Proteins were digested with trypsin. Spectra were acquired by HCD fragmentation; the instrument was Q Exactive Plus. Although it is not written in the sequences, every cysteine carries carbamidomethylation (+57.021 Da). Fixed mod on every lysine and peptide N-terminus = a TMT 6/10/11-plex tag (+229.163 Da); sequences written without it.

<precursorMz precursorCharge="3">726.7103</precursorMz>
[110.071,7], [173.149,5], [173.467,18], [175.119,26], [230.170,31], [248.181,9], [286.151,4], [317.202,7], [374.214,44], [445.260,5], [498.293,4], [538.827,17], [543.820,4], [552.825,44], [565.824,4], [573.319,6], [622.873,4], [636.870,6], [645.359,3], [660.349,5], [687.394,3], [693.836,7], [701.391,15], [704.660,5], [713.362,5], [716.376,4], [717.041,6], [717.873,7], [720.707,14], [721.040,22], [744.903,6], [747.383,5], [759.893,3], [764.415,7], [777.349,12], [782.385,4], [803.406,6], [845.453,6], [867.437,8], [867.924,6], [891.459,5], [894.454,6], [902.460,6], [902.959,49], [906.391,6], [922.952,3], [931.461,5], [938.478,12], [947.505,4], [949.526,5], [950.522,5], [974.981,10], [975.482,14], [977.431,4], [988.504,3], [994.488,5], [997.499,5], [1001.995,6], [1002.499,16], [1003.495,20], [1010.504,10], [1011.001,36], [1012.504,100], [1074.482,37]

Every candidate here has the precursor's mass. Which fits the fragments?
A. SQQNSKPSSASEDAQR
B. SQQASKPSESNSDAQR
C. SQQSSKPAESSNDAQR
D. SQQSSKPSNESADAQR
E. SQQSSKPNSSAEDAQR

Select C (SQQSSKPAESSNDAQR). For the b and y ions, the match counts are 12 for A, 17 for B, 23 for C, 19 for D and 19 for E.

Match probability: 99%
Peak labels: 175.12 y1 | 374.21 y3 | 777.35 y7 | 906.39 y8 | 977.43 y9 | 1074.48 y10 | 716.38 y11^2 | 759.89 y12^2 | 803.41 y13^2 | 867.44 y14^2 | 931.46 y15^2 | 317.20 b1 | 445.26 b2 | 573.32 b3 | 660.35 b4 | 747.38 b5 | 552.83 b6^2 | 636.87 b8^2 | 701.39 b9^2 | 744.90 b10^2 | 902.96 b13^2 | 938.48 b14^2 | 1002.50 b15^2 | 286.15 y2-17 | 922.95 y15-17^2 | 543.82 b6-18^2 | 720.71 parent-18^3 | 721.04 parent-17^3 | 230.17 tag ion